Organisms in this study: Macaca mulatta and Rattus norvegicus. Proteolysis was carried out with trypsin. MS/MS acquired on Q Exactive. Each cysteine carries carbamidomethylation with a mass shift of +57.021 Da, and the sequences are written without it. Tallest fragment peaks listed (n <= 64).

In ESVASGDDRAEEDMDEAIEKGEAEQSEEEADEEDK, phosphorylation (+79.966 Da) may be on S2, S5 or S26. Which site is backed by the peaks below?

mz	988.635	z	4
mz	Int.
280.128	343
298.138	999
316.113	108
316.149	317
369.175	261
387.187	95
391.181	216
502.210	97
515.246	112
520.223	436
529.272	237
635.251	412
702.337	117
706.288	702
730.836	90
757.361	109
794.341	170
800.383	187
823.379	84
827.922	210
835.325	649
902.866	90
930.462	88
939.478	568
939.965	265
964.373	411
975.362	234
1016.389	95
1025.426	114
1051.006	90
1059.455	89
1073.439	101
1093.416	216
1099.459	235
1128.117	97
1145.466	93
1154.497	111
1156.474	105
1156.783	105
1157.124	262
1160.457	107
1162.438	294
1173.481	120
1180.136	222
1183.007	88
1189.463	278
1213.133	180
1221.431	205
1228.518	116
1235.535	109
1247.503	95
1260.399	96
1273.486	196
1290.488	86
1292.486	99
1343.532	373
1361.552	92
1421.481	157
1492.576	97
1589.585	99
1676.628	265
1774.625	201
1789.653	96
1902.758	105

The site is S26, that is, ESVASGDDRAEEDMDEAIEKGEAEQS[+79.9663]EEEADEEDK. The evidence from b19++ at 1025.426, b14 at 1492.576 and y15 at 1774.625 fits S26 and not S5. Modification at S26 explains b3 at 316.149, b19++ at 1025.426 and y15 at 1774.625; modification at S2 does not.

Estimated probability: 99%
Identified fragments:
m/z 298.138: b3-H2O
m/z 706.288: y6
m/z 835.325: y7
m/z 520.223: y4
m/z 635.251: y5
m/z 964.373: y8
m/z 1343.532: b13-H2O
m/z 316.149: b3
m/z 1162.438: y10-H3PO4
m/z 1676.628: y15-H3PO4
m/z 369.175: b4-H2O
m/z 1099.459: b11-H2O
m/z 1093.416: y9
m/z 391.181: y3
m/z 1774.625: y15
m/z 1173.481: b22-H2O++
m/z 1228.518: b12-H2O
m/z 1025.426: b19++
m/z 316.113: DEA internal
m/z 1902.758: b18-H2O
m/z 1589.585: b15-H2O
m/z 502.210: y4-H2O
m/z 1492.576: b14
m/z 1789.653: b17-H2O
m/z 1260.399: y10
m/z 387.187: b4
m/z 1016.389: y17++
m/z 1361.552: b13
m/z 902.866: y16-H3PO4++
m/z 1059.455: y19-H3PO4++
m/z 1290.488: y11-H3PO4